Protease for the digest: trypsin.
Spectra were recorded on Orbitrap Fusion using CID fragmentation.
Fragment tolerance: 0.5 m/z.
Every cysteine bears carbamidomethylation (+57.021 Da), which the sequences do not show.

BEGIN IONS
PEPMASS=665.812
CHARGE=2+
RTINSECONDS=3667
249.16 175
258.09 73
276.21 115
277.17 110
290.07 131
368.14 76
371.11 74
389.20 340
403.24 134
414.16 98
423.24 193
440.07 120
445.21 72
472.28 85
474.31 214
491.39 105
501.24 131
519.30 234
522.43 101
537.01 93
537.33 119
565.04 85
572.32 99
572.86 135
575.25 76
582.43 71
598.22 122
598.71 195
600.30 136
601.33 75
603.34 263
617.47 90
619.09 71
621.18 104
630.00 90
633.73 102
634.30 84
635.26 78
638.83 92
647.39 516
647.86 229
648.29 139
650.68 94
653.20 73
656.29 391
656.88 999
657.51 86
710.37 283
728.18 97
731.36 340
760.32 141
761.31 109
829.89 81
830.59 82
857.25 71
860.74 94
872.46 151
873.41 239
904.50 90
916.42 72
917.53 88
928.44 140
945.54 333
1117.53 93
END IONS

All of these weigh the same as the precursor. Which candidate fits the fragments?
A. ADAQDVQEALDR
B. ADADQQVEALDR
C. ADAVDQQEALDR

The peptide is ADAQDVQEALDR (A). b and y ions that find a matching peak: 16 for A, 13 for B and 14 for C.

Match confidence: very high
Peaks accounted for: 258.09 (b3) | 290.07 (y2) | 368.14 (b4-H2O) | 403.24 (y3) | 474.31 (y4) | 501.24 (b5) | 537.33 (y9(2+)) | 572.32 (a6) | 572.86 (y10(2+)) | 582.43 (b6-H2O) | 600.30 (b6) | 603.34 (y5) | 656.88 (precursor-H2O(2+)) | 710.37 (b7-H2O) | 731.36 (y6) | 830.59 (y7) | 857.25 (b8) | 928.44 (b9) | 945.54 (y8)